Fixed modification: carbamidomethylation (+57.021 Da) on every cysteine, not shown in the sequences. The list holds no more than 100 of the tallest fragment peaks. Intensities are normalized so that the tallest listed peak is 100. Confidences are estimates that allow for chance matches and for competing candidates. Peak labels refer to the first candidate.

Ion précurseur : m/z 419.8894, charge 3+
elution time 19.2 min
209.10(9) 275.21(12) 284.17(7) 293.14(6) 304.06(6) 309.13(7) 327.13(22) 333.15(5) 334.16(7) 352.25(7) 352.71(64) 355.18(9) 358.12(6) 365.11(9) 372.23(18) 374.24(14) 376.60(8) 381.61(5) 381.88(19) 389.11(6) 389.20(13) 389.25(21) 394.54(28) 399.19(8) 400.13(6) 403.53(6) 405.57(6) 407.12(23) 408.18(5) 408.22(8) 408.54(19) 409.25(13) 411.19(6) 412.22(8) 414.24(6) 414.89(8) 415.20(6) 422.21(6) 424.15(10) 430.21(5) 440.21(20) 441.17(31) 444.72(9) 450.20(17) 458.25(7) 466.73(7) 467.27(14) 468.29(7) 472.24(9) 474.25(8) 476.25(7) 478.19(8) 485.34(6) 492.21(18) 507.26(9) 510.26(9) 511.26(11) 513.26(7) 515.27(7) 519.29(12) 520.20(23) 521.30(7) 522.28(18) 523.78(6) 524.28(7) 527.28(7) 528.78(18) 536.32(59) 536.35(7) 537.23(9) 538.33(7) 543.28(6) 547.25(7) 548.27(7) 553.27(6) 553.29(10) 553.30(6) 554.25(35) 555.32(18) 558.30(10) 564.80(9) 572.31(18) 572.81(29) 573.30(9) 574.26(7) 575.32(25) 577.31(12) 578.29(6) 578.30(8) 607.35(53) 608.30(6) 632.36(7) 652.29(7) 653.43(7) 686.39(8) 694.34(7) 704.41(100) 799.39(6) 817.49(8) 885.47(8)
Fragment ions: 275.21: y2 +KK, 389.25: y3 +N, 536.32: y4 +F, 607.35: y5 +A, 704.41: y6 +P, 352.71: y6++, 817.49: y7 +L, 409.25: y7++, 572.31: y10++ +PND, 381.88: y10+++, 441.17: b4, 554.25: b5 +L, 519.29: y4-NH3, 458.25: y8-NH3++, 515.27: y9-NH3++, 424.15: b4-NH3, 537.23: b5-NH3, 327.13: int(PND), 333.15: int(AFN), 440.21: int(PNDL), 558.30: int(PAFNK), 608.30: int(PNDLPA)
ID: NPNDLPAFNKK (99%)
Modified residues: none | Chemical formula: C56H88N16O17 | Monoisotopic mass: 1256.6513 Da | Error: -3.9 ppm | Intensity explained: 42% | Bond coverage: 7 of 10 | Residues the ladder does not order: P2-D4

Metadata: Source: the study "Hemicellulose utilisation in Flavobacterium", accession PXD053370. Derived from Flavobacterium sp. F52. The sample: material: whole cells; medium: minimal A medium with glucose. Digestion: trypsin. The instrument in this experiment was Orbitrap Fusion.